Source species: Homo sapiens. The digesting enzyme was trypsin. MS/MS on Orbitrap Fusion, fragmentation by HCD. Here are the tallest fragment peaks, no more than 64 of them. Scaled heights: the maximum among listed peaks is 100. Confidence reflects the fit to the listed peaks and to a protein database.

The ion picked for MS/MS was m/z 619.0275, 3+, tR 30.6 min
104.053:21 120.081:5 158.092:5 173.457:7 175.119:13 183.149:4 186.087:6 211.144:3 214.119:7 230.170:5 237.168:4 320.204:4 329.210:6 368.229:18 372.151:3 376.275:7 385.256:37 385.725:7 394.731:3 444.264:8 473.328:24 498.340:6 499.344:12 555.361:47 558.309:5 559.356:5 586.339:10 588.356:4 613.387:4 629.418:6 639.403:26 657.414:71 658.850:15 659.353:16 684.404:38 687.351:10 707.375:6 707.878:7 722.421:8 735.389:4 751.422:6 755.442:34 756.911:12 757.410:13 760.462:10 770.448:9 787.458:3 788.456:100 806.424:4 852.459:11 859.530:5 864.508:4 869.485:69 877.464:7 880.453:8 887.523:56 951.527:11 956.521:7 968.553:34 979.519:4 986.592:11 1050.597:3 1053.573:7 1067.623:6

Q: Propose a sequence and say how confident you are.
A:
1. [TMT6plex]-GVIGTMVVNAEGIPIR, probability 99%

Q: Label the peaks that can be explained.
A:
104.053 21 immonium M
120.081 5 ?
158.092 5 y(1)-NH3
173.457 7 ?
175.119 13 y(1)
183.149 4 int IP-CO
186.087 6 int NA
211.144 3 int IP
214.119 7 int VN
230.170 5 whole tag
237.168 4 ?
320.204 4 ?
329.210 6 ?
368.229 18 y(3)-NH3
372.151 3 int NAEG
376.275 7 ?
385.256 37 y(3)
385.725 7 ?
394.731 3 ?
444.264 8 ?
473.328 24 ?
498.340 6 y(4)
499.344 12 b(3)
555.361 47 y(5)
558.309 5 ?
559.356 5 ?
586.339 10 ?
588.356 4 ?
613.387 4 ?
629.418 6 a(5)
639.403 26 b(5)-H2O
657.414 71 b(5)
658.850 15 ?
659.353 16 ?
684.404 38 y(6)
687.351 10 ?
707.375 6 ?
707.878 7 ?
722.421 8 ?
735.389 4 ?
751.422 6 ?
755.442 34 y(7)
756.911 12 ?
757.410 13 ?
760.462 10 a(6)
770.448 9 b(6)-H2O
787.458 3 ?
788.456 100 b(6)
806.424 4 ?
852.459 11 y(8)-NH3
859.530 5 a(7)
864.508 4 ?
869.485 69 y(8)
877.464 7 ?
880.453 8 ?
887.523 56 b(7)
951.527 11 y(9)-NH3
956.521 7 ?
968.553 34 y(9)
979.519 4 ?
986.592 11 b(8)
1050.597 3 y(10)-NH3
1053.573 7 ?
1067.623 6 y(10)

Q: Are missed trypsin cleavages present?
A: None present.

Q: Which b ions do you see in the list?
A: b3, b5, b6, b7 and b8.